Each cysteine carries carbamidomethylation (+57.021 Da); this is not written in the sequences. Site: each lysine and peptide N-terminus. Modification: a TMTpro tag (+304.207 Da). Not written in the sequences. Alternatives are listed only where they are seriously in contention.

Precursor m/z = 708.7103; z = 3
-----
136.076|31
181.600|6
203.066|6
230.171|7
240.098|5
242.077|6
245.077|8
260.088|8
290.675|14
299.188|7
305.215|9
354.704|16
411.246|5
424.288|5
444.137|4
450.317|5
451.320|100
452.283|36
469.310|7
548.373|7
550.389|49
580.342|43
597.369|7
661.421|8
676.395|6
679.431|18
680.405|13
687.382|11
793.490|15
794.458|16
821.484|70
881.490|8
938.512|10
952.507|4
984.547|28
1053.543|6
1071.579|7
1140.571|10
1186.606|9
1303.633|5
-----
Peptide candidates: {"FQQIYSDGSDEVK": "99%"}
Matched intensity: 82%
Backbone bonds with an ion: 11 of 12
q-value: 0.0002
Source protein: Protein SGT1 homolog (Sugt1, Q9CX34)
Species: Mus musculus
Observed mass: 2123.109 Da
Residues whose order the peaks leave open: Q3-I4
What each peak is: 136.08: immonium Y, 203.07: internal SD, 242.08: internal SDG-H2O, 245.08: internal DE, 260.09: internal SDG, 305.22: whole tag, 424.29: a1, 451.32: y1, 452.28: b1, 550.39: y2, 580.34: b2, 661.42: y3-H2O, 679.43: y3, 680.41: a3, 793.49: a4, 794.46: y4, 821.48: b4, 881.49: y5, 938.51: y6, 984.55: b5, 1053.54: y7, 1071.58: b6, 1140.57: y8, 1186.61: b7, 1303.63: y9

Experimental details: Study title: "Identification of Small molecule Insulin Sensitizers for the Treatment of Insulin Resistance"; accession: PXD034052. In terms of species, the sample is from Mus musculus. The sample: multiplex: pooled TMTpro-16plex channels of mixed experimental conditions. The digestion used trypsin. Instrument: Orbitrap Eclipse, HCD.